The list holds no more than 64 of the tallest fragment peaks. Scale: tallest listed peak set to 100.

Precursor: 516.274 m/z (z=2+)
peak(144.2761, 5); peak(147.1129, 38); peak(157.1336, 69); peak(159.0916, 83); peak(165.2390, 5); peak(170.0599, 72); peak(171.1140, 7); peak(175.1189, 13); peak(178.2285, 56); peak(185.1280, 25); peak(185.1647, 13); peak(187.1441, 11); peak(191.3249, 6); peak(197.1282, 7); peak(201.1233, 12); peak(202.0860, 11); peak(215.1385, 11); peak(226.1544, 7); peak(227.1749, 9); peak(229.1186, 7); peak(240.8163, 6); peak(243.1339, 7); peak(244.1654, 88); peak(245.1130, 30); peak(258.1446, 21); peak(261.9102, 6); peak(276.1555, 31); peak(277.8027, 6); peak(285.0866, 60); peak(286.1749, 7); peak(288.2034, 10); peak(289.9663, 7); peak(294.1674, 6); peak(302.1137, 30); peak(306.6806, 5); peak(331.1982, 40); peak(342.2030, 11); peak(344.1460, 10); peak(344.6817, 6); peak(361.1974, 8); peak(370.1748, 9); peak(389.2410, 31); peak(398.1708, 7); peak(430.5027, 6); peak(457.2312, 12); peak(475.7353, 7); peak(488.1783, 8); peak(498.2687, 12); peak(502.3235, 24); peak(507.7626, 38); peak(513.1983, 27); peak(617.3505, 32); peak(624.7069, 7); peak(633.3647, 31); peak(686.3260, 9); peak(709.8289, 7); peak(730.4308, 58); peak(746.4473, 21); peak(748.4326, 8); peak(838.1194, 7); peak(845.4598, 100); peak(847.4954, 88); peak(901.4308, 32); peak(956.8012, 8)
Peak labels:
147.1129: y1 +K
276.1555: y2 +E
389.2410: y3 +L
502.3235: y4 +I
617.3505: y5 +D
730.4308: y6 +L
845.4598: y7 +D
302.1137: b2 +WD
258.1446: y2-H2O
507.7626: precursor-NH3²⁺
342.2030: internal LDI
344.1460: internal DLD
457.2312: internal DLDI
159.0916: imm(W)
Candidate peptides:
- WDLDILEK (very high)
Modified residues: none | Calculated mass: 1030.5335 Da | Share of listed intensity explained: 36% | Source protein: Integrator complex subunit 8 (Ints8, Q80V86) | Protein positions: 94-101 | Precursor neutral mass: 1030.533 Da | Order not shown by the fragments: none

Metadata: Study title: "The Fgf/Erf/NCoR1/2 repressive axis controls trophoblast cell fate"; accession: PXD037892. Biological source: Mus musculus. Anti-FLAG M2 co-immunoprecipitation from nuclear extracts of Tbl1x-3xFlag trophoblast stem cells; on-bead trypsin/LysC digestion; nano RSLC coupled to Orbitrap Fusion Lumos or Q Exactive HF. Sample details: strain: TSGFP trophoblast stem cell line; material: trophoblast stem cells; genotype: Tbl1x-3xFlag overexpression; treatment: PD0325901; dose: 3 µM; extract: anti-FLAG co-immunoprecipitation of nuclear extract, on-bead digest; method: Orbitrap Fusion Lumos. The protease here was trypsin. Spectra were acquired by HCD fragmentation.